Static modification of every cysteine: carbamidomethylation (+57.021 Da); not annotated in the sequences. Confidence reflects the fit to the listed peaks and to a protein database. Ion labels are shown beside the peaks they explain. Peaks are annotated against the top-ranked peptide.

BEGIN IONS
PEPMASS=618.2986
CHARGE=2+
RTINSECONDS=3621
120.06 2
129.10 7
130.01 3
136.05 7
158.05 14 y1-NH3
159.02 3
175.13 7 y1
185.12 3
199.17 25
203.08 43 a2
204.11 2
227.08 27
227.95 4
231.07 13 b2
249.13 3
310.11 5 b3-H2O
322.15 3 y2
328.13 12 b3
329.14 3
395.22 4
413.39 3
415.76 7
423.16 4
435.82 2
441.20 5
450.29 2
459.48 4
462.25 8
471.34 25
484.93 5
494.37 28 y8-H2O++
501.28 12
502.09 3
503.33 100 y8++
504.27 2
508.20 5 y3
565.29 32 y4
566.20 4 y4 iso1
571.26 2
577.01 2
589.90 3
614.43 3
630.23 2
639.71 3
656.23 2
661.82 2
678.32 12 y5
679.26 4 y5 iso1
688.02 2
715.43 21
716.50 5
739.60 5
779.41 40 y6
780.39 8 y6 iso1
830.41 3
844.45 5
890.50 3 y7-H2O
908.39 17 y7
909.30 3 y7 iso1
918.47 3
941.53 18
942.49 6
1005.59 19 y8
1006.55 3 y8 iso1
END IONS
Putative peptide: MVPETLGWM(+15.99)R [99%]
Mods: oxidation on M9
Monoisotopic mass: 1234.5839 Da
Mass error: -1.0 ppm
Backbone bonds with an ion: 8 of 9
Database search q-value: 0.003
Precursor neutral mass: 1234.583 Da

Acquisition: The study covers Rhizobium sp. Leaf68 and Sphingomonas sp. Leaf257. Proteolytic enzyme: trypsin. For these measurements the instrument was Orbitrap Fusion and fragmentation was done by HCD. Fragment tolerance: 0.5 m/z.